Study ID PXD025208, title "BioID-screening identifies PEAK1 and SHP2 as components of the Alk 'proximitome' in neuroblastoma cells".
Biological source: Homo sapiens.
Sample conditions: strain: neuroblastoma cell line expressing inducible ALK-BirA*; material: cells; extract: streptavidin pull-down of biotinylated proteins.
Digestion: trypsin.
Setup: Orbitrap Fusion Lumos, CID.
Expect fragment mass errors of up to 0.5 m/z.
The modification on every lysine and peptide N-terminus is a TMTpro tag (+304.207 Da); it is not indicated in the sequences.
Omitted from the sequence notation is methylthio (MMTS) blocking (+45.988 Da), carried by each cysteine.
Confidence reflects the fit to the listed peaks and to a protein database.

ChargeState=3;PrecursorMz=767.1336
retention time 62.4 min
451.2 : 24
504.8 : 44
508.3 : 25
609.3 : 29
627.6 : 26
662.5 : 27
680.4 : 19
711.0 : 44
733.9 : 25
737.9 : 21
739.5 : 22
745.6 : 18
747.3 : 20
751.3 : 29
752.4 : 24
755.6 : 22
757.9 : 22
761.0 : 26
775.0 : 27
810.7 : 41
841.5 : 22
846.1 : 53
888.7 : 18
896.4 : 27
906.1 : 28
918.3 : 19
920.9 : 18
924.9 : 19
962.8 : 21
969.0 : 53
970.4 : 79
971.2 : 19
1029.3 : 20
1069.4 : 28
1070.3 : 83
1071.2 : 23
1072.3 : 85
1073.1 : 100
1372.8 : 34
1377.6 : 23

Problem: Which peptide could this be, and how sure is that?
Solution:
1. AIEQLKEQAATGK, 99%

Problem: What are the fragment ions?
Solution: 451.2 is y1; 504.8 is y7++; 508.3 is y2; 609.3 is y3; 662.5 is y4-H2O; 680.4 is y4; 711.0 is b7++; 751.3 is y5; 761.0 is precursor-H2O+++; 775.0 is b8++; 810.7 is b9++; 841.5 is y10++ or b5-H2O; 846.1 is b10++; 896.4 is b11++; 906.1 is y11++; 924.9 is b12++; 962.8 is y12++

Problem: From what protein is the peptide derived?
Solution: Eukaryotic translation initiation factor 2A (EIF2A, Q9BY44), residues 546 to 558.